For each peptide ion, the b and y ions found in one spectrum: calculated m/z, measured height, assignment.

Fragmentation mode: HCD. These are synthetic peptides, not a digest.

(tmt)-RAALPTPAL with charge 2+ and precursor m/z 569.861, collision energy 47
132.102 18 y(1)
203.139 45 y(2)
300.192 73 y(3)
321.218 70 b(4)++
369.745 78 b(5)++
386.271 55 b(1)
401.239 4 y(4)
420.269 28 b(6)++
457.308 24 b(2)
468.795 8 b(7)++
498.292 2 y(5)
504.314 3 b(8)++
528.346 77 b(3)
641.430 100 b(4)
738.482 9 b(5)
839.530 20 b(6)
936.583 2 b(7)

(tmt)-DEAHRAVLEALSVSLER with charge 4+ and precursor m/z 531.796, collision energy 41
175.119 24 y(1)
303.830 3 b(6)+++
304.162 7 y(2)
336.852 2 b(7)+++
345.197 8 b(1)
417.246 9 y(3)
417.561 4 b(9)+++
419.722 7 b(5)++
441.240 5 b(10)+++
455.241 11 b(6)++
474.240 4 b(2)
504.278 60 y(4)
504.775 26 b(7)++
545.277 2 b(3)
561.317 23 b(8)++
603.346 20 y(5)
625.838 100 b(9)++
661.357 53 b(10)++
682.336 2 b(4)
690.378 37 y(6)
717.899 10 b(11)++
761.415 2 b(12)++
803.462 2 y(7)

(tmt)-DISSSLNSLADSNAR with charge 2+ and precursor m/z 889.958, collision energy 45
175.119 50 y(1)
246.156 10 y(2)
345.197 100 b(1)
360.199 4 y(3)
417.209 2 y(8)++
447.231 53 y(4)
458.281 19 b(2)
545.313 15 b(3)
562.258 3 y(5)
632.345 13 b(4)
719.377 20 b(5)
746.379 2 y(7)
832.461 6 b(6)
946.504 5 b(7)
1033.536 2 b(8)

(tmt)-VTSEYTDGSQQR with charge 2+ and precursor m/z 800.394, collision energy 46
175.119 60 y(1)
303.178 12 y(2)
329.239 43 b(1)
430.286 21 b(2)
431.236 5 y(3)
517.318 20 b(3)
518.268 3 y(4)
575.290 100 y(5)
646.361 57 b(4)
690.317 6 y(6)
791.364 5 y(7)
809.424 14 b(5)
910.472 5 b(6)
954.428 7 y(8)
1025.499 8 b(7)
1082.520 4 b(8)
1083.470 2 y(9)
1169.552 2 b(9)
1170.502 4 y(10)
1271.550 3 y(11)

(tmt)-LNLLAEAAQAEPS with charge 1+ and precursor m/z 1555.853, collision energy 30
203.103 3 y(2)
343.254 14 b(1)
457.297 25 b(2)
570.381 55 b(3)
683.465 78 b(4)
754.502 60 b(5)
883.545 100 b(6)
954.582 83 b(7)
1025.619 63 b(8)
1153.678 59 b(9)
1224.715 38 b(10)
1353.758 45 b(11)

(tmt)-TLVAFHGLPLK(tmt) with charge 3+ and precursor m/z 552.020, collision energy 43
293.710 8 y(3)++
331.218 13 b(1)
376.276 70 y(1)
444.302 28 b(2)
447.292 1 y(6)++
449.771 29 b(6)++
478.282 35 b(7)++
489.360 25 y(2)
520.826 3 y(7)++
543.370 45 b(3)
586.413 100 y(3)
614.407 95 b(4)
699.497 5 y(4)
756.518 10 y(5)
761.476 64 b(5)
955.556 1 b(7)

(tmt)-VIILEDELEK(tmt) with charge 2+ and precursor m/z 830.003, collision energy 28
329.239 100 b(1)
376.276 59 y(1)
442.323 83 b(2)
505.318 25 y(2)
555.407 68 b(3)
618.402 24 y(3)
668.491 38 b(4)
747.445 50 y(4)
797.533 26 b(5)
862.472 29 y(5)
912.560 30 b(6)
991.515 28 y(6)
1041.603 13 b(7)
1104.599 30 y(7)
1154.687 7 b(8)
1217.683 27 y(8)
1283.730 13 b(9)
1330.767 30 y(9)

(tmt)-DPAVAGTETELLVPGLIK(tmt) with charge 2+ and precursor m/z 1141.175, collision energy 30
345.197 36 b(1)
376.276 23 y(1)
442.250 1 b(2)
489.360 8 y(2)
513.287 8 b(3)
602.444 2 y(3)
612.355 20 b(4)
659.465 2 y(4)
683.393 14 b(5)
740.414 4 b(6)
756.518 100 y(5)
841.462 3 b(7)
855.586 13 y(6)
968.671 5 y(7)
969.080 2 y(17)++
970.504 5 b(8)
1071.552 2 b(9)
1081.755 3 y(8)
1200.595 6 b(10)
1210.797 2 y(9)
1311.845 2 y(10)
1313.679 6 b(11)
1426.763 12 b(12)
1440.887 1 y(11)
1525.831 20 b(13)
1598.957 3 y(13)
1669.994 3 y(14)
1937.152 2 y(17)

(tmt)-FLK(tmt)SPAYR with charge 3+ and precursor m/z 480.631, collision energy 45
175.119 100 y(1)
338.182 10 y(2)
377.239 58 b(1)
409.219 6 y(3)
424.294 47 b(3)++
467.810 54 b(4)++
475.785 3 y(6)++
490.323 25 b(2)
506.272 34 y(4)
516.336 4 b(5)++
532.327 9 y(7)++
551.855 6 b(6)++
593.304 19 y(5)

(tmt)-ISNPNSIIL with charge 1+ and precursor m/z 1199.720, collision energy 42
245.186 2 y(2)
343.254 100 b(1)
430.286 90 b(2)
544.329 81 b(3)
641.382 12 b(4)
755.425 31 b(5)
842.457 16 b(6)
955.541 1 b(7)

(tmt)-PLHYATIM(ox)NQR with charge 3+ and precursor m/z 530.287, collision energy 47
175.119 13 y(1)
289.187 28 b(3)++
303.178 4 y(2)
327.223 5 b(1)
370.718 7 b(4)++
406.237 4 b(5)++
417.220 6 y(3)
440.307 100 b(2)
564.256 2 y(4)
577.366 27 b(3)
740.429 1 b(4)

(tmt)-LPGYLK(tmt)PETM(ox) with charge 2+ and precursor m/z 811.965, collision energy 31
166.053 4 y(1)
267.101 3 y(2)
343.254 100 b(1)
440.307 2 b(2)
493.196 10 y(4)
497.328 2 b(3)
565.871 25 b(6)++
614.397 1 b(7)++
640.842 14 y(9)++
660.392 3 b(4)
678.918 15 b(8)++
729.442 15 b(9)++
773.476 5 b(5)
850.454 3 y(5)
963.538 1 y(6)
1130.734 3 b(6)
1280.676 18 y(9)